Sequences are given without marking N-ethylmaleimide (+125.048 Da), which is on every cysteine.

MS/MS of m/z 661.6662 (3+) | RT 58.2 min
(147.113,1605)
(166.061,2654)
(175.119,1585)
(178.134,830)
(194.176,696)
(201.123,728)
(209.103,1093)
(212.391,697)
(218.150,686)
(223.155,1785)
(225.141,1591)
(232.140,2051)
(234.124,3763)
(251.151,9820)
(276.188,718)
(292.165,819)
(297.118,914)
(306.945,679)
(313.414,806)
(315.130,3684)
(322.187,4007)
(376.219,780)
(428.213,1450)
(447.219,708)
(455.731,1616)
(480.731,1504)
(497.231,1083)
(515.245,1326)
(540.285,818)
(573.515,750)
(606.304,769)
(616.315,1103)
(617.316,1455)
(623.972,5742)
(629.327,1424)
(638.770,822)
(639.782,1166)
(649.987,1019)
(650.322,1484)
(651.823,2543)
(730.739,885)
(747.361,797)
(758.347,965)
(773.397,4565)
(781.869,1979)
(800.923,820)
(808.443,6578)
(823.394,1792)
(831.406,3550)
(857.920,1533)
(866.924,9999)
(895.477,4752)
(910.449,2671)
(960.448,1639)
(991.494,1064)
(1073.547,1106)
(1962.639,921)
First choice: LHAVDTDAHIHPHYSAAK
Est. probability: 99%
Chemical formula: C88H131N27O26; Precursor error: +0.5 ppm; Protein match: GST-containing FLYWCH zinc-finger protein (gfzf, Q6NP69); Protein's organism: Drosophila melanogaster; Order taken from the database: D5-D7, P12-Y14, S15-A16
Fragment assignments: 147.11 is y1, 201.12 is y2-NH3, 209.10 is int. HA, 218.15 is y2, 223.16 is a2, 251.15 is b2, 322.19 is b3, 376.22 is y4, 447.22 is y8-NH3 2+, 455.73 is y8 2+, 480.73 is b9 2+, 616.32 is y11 2+, 623.97 is y17 3+, 773.40 is y7, 781.87 is y14 2+, 823.39 is b8, 831.41 is y15 2+, 857.92 is y16-H2O 2+, 866.92 is y16 2+, 910.45 is y8, 960.45 is b9, 1073.55 is b10

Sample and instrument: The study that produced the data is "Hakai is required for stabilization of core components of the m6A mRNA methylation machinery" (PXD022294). The sample was taken from Drosophila melanogaster. Conditions of this sample: strain: S2R+; material: cells; genotype: control knockdown (lacZ dsRNA). The proteins had been digested by trypsin. Measured on Q Exactive Plus (HCD).